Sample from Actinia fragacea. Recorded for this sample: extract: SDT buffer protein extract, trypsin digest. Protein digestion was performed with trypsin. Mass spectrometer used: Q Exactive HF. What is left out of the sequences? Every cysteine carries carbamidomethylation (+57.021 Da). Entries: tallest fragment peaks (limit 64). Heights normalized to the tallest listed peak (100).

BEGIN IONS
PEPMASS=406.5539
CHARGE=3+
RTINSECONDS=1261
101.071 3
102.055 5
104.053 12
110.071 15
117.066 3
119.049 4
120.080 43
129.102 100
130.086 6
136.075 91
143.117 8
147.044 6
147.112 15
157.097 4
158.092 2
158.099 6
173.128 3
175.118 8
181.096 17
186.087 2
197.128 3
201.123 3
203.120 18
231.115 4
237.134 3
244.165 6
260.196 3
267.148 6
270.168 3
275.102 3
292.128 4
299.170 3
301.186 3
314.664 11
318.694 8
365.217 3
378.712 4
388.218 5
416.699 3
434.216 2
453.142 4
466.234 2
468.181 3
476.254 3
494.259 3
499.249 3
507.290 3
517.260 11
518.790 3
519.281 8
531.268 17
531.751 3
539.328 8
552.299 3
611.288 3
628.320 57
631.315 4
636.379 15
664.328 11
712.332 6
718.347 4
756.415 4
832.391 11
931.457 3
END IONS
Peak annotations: 101.071 [Imm-Q]; 136.075 [Imm-Y]; 158.092 [y1-17]; 175.118 [y1]; 275.102 [b2-17]; 292.128 [b2]; 299.170 [int. QGI]; 314.664 [y5^2+]; 378.712 [y6^2+]; 434.216 [y3]; 519.281 [y9-17^2+]; 531.268 [y4]; 628.320 [y5]; 756.415 [y6]
Candidate: YQGIKPPVCR
Posterior probability: 99%
Chemical formula: C54H88N16O14S
Monoisotopic mass: 1216.6387 Da
Explained intensity: 34%
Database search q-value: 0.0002
Protein match: Angiotensin-converting enzyme (LOC116302489, A0A6P8IMP8)
Residues: 500-509
Neutral mass: 1216.640 Da
Stretches of unproven order: Y1-Q2, G3-I4, V8-C9